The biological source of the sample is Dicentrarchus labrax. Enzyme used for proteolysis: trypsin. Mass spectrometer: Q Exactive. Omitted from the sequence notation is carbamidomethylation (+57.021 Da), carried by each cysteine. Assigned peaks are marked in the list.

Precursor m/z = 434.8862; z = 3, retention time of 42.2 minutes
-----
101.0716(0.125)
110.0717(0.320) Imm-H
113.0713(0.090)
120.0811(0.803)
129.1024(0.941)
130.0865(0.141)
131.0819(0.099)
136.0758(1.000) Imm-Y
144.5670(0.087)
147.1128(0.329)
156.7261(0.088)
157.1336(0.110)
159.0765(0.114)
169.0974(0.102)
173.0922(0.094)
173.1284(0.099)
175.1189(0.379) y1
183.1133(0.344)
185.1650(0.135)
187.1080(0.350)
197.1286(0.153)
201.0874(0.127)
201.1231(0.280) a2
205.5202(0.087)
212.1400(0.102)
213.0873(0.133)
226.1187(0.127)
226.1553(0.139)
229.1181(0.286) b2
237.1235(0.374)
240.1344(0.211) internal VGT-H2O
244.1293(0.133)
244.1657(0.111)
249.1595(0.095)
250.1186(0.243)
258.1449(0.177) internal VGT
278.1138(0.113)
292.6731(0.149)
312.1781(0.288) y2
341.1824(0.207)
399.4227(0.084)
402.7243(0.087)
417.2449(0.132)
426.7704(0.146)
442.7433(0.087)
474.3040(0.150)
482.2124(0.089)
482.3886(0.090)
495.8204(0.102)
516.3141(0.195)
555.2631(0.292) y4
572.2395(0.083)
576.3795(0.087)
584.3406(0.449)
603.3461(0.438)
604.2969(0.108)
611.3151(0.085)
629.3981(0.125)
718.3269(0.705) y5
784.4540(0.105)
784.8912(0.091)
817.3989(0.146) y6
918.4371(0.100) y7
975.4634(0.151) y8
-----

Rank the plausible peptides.
LDVGTVYNEHR
Probability correct: 99%

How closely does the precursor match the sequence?
m/z calculated: 434.8861. Resulting error: +0.3 ppm.

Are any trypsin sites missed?
None present.

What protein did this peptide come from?
Dysferlin, limb girdle muscular dystrophy 2B (autosomal recessive) (dysf, A0A8C4H4J8), residues 323 to 333.